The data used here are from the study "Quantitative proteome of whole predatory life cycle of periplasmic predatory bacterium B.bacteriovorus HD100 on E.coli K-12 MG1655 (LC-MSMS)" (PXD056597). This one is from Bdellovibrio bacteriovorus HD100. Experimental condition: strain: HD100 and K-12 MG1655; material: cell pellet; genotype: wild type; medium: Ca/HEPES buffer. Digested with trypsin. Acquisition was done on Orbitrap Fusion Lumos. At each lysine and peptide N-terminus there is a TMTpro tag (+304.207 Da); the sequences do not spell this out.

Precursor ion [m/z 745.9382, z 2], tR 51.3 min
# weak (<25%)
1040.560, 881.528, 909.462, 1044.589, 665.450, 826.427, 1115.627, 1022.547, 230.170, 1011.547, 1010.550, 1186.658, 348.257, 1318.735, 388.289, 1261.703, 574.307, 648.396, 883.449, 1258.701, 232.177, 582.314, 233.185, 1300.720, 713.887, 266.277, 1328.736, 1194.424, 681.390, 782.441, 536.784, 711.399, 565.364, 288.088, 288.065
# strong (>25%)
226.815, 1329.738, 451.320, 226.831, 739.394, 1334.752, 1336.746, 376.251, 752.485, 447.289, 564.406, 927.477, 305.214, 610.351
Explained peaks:
451.32 → y1 +K
564.41 → y2 +I
665.45 → y3 +T
752.49 → y4 +S
881.53 → y5 +E
1044.59 → y6 +Y
1115.63 → y7 +A
376.25 → b1 +A
447.29 → b2 +A
610.35 → b3 +Y
739.39 → b4 +E
826.43 → b5 +S
927.48 → b6 +T
1040.56 → b7 +I
909.46 → b6-H2O
1022.55 → b7-H2O
348.26 → a1
711.40 → a4
305.21 → cleaved tag
Sequences that fit:
  AAYESTIK - 0.99
Modified residues: only the fixed ones
Molecular formula: C55[13C]14H113N11[15N]4O20
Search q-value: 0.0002
Source protein: Hypthetical protein (Bd2100, Q6MLB4)
Position in protein: 109-116
Taxon: Bdellovibrio bacteriovorus
Neutral mass: 1489.862 Da
Residues the ladder does not order: none